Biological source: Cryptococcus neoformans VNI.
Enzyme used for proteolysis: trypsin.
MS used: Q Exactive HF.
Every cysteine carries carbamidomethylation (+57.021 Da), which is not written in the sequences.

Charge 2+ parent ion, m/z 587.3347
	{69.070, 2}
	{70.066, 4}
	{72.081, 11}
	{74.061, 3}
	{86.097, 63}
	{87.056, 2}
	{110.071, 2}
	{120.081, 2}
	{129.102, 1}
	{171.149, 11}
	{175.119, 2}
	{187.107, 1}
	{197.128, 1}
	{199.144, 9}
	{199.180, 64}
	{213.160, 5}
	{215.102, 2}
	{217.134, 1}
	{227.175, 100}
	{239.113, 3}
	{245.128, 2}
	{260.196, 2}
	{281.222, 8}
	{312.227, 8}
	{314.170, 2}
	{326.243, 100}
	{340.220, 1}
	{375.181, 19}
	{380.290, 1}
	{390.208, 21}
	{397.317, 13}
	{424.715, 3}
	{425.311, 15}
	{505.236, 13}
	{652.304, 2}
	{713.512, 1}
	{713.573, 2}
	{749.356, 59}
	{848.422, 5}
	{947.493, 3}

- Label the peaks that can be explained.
  175.12: y1 +R
390.21: y4 +GAS
505.24: y5 +N(+0.98)
652.30: y6 +F
749.36: y7 +P
375.18: y7^2+
848.42: y8 +V
424.72: y8^2+
947.49: y9 +V
227.18: b2 +LI
326.24: b3 +V
425.31: b4 +V
199.18: a2
397.32: a4
171.15: int VV-CO
197.13: int VP
199.14: int VV
213.16: int IV
217.13: int PF-CO
245.13: int PF
312.23: int IVV
70.07: immonium P
72.08: immonium V
86.10: immonium L/I
120.08: immonium F

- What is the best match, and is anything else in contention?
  {"LIVVPFN(+0.98)GASR": "99%"}

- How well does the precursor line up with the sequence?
  Theory gives m/z 587.3350; the error is then -0.4 ppm.